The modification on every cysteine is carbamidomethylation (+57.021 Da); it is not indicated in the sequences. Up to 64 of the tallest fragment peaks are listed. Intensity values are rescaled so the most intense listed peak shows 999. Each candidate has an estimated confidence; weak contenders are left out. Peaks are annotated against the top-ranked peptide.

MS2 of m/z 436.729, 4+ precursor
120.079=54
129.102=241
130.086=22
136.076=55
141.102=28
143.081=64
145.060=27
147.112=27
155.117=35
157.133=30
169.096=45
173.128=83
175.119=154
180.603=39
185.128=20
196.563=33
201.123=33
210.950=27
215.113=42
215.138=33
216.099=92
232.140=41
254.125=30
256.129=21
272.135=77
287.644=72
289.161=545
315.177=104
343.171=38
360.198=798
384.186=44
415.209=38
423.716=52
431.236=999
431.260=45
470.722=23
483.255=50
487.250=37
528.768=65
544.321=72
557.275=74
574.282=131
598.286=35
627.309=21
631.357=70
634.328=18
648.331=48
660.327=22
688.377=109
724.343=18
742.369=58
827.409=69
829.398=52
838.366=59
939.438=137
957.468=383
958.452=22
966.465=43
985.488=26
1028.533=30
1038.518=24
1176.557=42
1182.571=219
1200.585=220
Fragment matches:
- y5+, 431.236
- y4+, 360.198
- y3+, 289.161
- b9+, 957.468
- b12+, 1200.585
- b12-H2O+, 1182.571
- y1+, 175.119
- b5+, 574.282
- y8+, 688.377
- SQ internal, 216.099
- SI-CO internal, 173.128
- y3-NH3+, 272.135
- b11++, 557.275
- b5++, 287.644
- y6+, 544.321
- y7+, 631.357
- b10++, 528.768
- AA internal, 143.081
- b7+, 742.369
- b8+, 829.398
- PASQV internal, 483.255
- b13-H2O++, 648.331
- PA internal, 169.096
- PASQ internal, 384.186
- y2-NH3+, 215.113
- y2+, 232.140
- y4++, 180.603
- y4-NH3+, 343.171
- b8++, 415.209
- KKDD internal, 487.250
- SI internal, 201.123
- IA-CO internal, 157.133
- PA-CO internal, 141.102
- GS internal, 145.060
- b10-H2O+, 1038.518
- b9-NH3++, 470.722
- PAS internal, 256.129
- IA internal, 185.128
- y14-H2O++, 634.328
Possible identities:
1. SKKDDPASQVGSIAAGGR (98%)
Monoisotopic mass: 1742.8911 Da; Backbone bonds with an ion: 12 of 17; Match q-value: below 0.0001; Organism: Sordaria macrospora; Precursor neutral mass: 1742.887 Da; Order taken from the database: S1-D5, P6-A7

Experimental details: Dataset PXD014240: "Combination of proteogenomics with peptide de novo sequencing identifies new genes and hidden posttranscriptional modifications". Sample organism: Sordaria macrospora. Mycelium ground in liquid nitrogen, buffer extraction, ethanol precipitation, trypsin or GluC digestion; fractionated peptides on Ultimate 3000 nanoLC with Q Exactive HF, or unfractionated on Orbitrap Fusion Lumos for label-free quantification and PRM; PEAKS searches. Recorded for this sample: strain: R19027 (wild type); genotype: wild type; genome: PRJNA391581; material: mycelium; time: 7 days; medium: BMM liquid medium; method: trypsin digestion, pH 8. Enzymatic digestion was performed using trypsin.